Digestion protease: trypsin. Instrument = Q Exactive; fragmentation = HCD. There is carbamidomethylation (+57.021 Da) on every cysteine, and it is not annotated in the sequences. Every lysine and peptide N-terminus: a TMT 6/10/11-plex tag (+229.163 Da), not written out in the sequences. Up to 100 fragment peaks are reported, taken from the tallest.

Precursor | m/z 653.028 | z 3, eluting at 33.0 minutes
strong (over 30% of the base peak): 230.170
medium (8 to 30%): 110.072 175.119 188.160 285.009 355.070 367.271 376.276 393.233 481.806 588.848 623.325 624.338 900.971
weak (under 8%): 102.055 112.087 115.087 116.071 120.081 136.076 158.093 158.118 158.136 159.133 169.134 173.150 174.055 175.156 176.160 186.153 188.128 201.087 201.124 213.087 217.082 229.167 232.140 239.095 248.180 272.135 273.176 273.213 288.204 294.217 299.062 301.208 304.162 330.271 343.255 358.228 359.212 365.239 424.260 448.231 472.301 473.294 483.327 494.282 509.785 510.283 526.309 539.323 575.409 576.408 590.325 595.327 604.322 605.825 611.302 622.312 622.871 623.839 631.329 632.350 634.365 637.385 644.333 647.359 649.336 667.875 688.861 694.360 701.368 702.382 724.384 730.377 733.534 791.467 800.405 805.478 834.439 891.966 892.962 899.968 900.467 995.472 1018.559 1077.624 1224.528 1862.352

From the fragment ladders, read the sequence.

The precursor has m/z 653.028 and charge 3+, which gives a neutral mass of 1956.062 Da.

y ions read from the C-terminal end; the starting point is water plus a proton (19.018):
y1 376.276: +357.258 = K(+229.16)
y2 733.534: +357.258 = K(+229.16)
y ion 1077.624: +344.090 = an unassigned stretch
Delta mass, final y ion to intact peptide (MH+): 879.45 = an unassigned stretch

b series, N-terminal residue first, counted from a proton (1.007):
b1 393.233: +392.226 = Y with the terminal +229.16
b2 494.282: +101.049 = T
b3 623.325: +129.043 = E
b4 694.360: +71.035 = A
b6 995.472: +301.112 = a gap consistent with D + W
b8 1224.528: +229.056 = a gap consistent with D + N
Subtracting water and the last b ion from MH+: 714.53 = tentatively K(+229.16) + K(+229.16)

Given the precursor mass, the b ion at 694.360 and the y ion at 1077.624 break bonds that are 186.09 apart: W
Given the precursor mass, the b ion at 995.472 and the y ion at 1077.624 break bonds that are 115.02 apart: D

These singly charged ions give only part of the sequence: YTEAWD[229.056]KK.

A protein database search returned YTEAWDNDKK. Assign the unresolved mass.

ND weighs 229.070, for the gap of 229.056.
Peptide mass: 1956.056 Da (calculated).

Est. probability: 0.99
Fragment ions: 102.055 immonium E, 136.076 immonium Y, 230.170 whole tag, 365.239 a1, 367.271 y2++, 376.276 y1, 393.233 b1, 473.294 y4-NH3++, 481.806 y4++, 494.282 b2, 539.323 y5++, 595.327 a3, 623.325 b3, 623.839 y6-NH3++, 632.350 y6++, 647.359 precursor-NH3+++, 667.875 y7++, 694.360 b4, 733.534 y2, 995.472 b6, 1077.624 y5, 1224.528 b8